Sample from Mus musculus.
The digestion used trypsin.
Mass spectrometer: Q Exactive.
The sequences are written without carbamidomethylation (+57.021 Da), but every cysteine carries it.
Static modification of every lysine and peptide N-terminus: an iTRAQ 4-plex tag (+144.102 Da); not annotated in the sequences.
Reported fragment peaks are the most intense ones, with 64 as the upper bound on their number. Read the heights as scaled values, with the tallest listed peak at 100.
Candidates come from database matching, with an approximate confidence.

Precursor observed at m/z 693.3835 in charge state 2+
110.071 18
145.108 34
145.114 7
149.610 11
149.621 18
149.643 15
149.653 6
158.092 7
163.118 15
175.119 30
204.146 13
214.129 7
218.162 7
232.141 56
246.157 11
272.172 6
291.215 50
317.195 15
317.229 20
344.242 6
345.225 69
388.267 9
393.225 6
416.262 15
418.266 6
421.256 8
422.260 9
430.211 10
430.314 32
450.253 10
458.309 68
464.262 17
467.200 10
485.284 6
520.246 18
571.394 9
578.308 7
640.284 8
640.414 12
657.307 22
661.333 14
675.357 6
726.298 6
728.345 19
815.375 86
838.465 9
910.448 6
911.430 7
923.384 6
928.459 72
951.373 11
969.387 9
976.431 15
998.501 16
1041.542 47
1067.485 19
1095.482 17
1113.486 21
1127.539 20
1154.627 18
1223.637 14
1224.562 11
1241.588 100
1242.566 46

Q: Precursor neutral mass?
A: Subtract 1.00728 from the m/z and multiply the result by 2: 1384.752 Da.

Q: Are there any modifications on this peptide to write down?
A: Negative.

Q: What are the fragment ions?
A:
  175.119 y1
  520.246 y5
  657.307 y6
  728.345 y7
  815.375 y8
  928.459 y9
  1041.542 y10
  1154.627 y11
  232.141 b1
  345.225 b2
  458.309 b3
  571.394 b4
  158.092 y1-17
  640.284 y6-17
  910.448 y9-18
  911.430 y9-17
  640.414 b5-18
  204.146 a1
  317.229 a2
  430.314 a3
  110.071 imm(H)
  145.108 tag ion

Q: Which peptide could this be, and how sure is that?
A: SILISAHGNSSR
Conf.: very high